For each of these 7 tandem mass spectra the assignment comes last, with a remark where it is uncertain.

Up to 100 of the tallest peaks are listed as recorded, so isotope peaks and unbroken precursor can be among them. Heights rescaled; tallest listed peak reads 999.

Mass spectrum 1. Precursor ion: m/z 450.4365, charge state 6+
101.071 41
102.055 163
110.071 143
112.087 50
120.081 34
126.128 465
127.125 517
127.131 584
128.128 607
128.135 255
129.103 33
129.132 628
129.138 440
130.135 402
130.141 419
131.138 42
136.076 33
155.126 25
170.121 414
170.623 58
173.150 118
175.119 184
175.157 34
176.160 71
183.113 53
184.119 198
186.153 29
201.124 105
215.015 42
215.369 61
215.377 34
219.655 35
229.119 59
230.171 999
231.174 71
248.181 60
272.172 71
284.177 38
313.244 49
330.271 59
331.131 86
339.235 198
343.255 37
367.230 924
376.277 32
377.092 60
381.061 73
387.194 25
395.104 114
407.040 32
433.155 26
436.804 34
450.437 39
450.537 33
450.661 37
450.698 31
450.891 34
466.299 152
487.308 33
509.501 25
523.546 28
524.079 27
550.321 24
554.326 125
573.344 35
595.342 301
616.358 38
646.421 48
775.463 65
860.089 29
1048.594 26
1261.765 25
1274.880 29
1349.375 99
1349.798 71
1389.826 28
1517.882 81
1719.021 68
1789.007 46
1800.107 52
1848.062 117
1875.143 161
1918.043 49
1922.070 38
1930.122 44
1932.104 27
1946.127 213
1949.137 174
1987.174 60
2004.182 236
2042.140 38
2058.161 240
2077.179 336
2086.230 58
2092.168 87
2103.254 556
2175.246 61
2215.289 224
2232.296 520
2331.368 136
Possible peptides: no peptide assigned

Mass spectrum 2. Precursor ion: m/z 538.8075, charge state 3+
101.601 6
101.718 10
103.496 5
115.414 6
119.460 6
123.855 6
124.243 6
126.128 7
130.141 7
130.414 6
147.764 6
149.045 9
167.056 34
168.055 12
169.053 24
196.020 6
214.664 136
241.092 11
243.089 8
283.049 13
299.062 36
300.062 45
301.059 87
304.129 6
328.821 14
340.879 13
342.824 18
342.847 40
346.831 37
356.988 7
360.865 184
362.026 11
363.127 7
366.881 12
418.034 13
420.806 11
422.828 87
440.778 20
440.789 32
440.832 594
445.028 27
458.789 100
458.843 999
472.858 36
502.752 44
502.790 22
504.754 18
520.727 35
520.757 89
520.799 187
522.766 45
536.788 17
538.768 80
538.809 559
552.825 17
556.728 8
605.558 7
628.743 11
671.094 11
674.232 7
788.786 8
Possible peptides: no reliable match

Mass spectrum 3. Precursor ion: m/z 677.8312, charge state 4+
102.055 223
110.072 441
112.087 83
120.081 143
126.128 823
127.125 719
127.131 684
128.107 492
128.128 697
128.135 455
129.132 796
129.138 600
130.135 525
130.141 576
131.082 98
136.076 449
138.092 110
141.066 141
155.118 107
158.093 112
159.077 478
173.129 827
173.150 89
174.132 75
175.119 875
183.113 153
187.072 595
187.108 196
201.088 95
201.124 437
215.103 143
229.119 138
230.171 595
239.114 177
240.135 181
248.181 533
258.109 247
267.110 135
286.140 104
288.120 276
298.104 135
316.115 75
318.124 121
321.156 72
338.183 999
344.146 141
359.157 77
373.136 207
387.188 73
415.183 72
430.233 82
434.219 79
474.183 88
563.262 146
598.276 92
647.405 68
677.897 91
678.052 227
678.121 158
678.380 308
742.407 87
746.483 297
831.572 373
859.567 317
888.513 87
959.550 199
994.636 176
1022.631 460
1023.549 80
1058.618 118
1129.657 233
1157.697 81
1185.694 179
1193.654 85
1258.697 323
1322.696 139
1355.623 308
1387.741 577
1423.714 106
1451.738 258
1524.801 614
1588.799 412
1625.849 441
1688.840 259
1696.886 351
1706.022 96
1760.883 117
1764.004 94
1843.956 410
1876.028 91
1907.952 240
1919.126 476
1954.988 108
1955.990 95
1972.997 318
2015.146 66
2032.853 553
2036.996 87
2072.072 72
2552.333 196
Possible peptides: none found

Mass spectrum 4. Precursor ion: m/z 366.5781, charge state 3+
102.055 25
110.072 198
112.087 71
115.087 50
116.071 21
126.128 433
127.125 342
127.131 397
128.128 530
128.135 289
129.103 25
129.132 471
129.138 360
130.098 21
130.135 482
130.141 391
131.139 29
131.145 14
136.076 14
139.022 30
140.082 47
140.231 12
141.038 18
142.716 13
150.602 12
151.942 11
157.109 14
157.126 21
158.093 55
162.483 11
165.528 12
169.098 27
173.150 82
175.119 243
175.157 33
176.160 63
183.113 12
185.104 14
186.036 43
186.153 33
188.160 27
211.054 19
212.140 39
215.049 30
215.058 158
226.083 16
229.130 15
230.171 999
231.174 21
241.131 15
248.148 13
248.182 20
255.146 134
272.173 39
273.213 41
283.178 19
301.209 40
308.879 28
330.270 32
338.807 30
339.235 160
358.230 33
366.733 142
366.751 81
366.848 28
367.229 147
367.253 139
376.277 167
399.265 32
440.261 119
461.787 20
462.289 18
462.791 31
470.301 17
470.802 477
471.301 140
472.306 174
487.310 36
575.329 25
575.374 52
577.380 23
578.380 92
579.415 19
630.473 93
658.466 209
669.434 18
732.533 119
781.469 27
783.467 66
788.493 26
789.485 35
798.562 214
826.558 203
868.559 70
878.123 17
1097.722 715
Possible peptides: not identified

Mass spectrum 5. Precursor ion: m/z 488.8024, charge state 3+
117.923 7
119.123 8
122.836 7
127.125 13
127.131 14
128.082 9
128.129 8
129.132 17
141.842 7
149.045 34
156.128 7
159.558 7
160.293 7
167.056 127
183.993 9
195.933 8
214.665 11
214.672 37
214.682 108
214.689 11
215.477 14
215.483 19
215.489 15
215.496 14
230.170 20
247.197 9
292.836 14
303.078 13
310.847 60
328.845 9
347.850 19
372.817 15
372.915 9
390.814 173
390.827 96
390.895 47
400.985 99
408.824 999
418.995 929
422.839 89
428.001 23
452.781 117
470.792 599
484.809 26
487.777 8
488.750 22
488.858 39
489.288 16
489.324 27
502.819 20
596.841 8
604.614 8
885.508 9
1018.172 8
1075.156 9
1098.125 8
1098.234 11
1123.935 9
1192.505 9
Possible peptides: unassigned

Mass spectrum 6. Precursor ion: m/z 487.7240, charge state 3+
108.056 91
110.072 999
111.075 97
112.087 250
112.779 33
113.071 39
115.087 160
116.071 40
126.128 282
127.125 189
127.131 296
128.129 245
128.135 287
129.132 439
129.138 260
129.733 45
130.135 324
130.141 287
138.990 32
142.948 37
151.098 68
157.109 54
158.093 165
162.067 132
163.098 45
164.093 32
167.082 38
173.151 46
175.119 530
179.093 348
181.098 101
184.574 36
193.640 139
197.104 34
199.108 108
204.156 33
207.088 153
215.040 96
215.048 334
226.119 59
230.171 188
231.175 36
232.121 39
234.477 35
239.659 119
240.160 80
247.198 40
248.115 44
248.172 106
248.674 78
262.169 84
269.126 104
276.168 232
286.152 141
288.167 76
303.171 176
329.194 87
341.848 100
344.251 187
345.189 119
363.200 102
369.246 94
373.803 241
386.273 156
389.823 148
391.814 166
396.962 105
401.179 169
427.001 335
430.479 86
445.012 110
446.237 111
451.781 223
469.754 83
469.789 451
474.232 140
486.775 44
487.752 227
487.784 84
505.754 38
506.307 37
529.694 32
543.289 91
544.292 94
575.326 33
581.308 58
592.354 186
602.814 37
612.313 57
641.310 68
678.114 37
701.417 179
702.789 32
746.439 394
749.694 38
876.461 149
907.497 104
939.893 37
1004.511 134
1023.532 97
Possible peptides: no peptide assigned

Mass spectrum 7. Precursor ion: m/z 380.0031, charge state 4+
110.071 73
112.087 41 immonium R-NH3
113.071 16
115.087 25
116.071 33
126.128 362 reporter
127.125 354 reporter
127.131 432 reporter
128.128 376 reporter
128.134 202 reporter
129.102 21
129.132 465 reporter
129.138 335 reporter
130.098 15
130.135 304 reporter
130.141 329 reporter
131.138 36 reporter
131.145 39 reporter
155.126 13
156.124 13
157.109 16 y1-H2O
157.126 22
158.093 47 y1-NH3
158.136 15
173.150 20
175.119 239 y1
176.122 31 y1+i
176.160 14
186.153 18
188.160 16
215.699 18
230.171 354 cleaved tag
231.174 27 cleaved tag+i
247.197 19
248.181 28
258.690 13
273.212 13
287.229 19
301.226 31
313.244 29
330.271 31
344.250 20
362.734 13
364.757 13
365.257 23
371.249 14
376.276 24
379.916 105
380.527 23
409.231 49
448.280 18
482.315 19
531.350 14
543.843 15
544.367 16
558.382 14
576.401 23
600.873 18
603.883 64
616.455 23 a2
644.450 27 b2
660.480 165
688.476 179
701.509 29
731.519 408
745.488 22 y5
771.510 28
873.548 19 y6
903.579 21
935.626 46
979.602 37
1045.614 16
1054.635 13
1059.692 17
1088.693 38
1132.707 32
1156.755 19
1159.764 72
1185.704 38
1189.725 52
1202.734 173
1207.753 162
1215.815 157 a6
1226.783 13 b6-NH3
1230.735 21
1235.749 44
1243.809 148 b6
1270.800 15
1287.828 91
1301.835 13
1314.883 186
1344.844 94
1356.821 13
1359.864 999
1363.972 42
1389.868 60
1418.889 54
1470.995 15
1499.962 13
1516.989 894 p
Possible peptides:
  [+229.1629]-GK[+229.1629]QGGK[+229.1629]VR - good, 90%
Modifications: a TMT 6/10/11-plex tag on the N-terminus, a TMT 6/10/11-plex tag on K2 and a TMT 6/10/11-plex tag on K6
Formula: C58[13C]12H124N17[15N]3O16
Theoretical neutral mass: 1515.9818 Da
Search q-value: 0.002
Protein match: Histone H2A.J (H2AJ, Q9BTM1)

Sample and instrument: This sample is of Homo sapiens origin. Protease: trypsin. Instrument for these spectra: Q Exactive HF-X. Peaks come from MaxQuant's processed lists, in which most multiply charged fragments are given as 1+.